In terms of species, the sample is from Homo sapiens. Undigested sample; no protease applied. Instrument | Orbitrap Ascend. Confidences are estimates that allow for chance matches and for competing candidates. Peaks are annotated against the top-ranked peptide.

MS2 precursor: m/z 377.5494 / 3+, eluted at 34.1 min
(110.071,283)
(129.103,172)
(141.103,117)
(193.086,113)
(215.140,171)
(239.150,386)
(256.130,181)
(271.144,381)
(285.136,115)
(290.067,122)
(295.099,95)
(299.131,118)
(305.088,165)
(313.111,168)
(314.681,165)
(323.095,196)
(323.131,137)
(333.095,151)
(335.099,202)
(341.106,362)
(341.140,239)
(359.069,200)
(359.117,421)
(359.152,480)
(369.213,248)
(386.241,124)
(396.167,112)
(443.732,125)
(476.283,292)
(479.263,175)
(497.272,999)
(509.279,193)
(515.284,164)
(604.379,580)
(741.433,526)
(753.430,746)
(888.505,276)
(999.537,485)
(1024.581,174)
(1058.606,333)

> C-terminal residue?
The residue is leucine or isoleucine (L/I).

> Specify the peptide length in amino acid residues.
A total of 9 residues.

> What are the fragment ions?
476.28: y4; 604.38: y5 +K; 741.43: y6 +H; 888.51: y7 +F; 509.28: y8 2+ +E; 999.54: b8; 215.14: a2; 110.07: H immonium

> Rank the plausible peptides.
LEFHKSRTI
How sure: very strong
Other candidates: nothing close

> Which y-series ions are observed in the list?
y4, y5, y6, y7 and y8.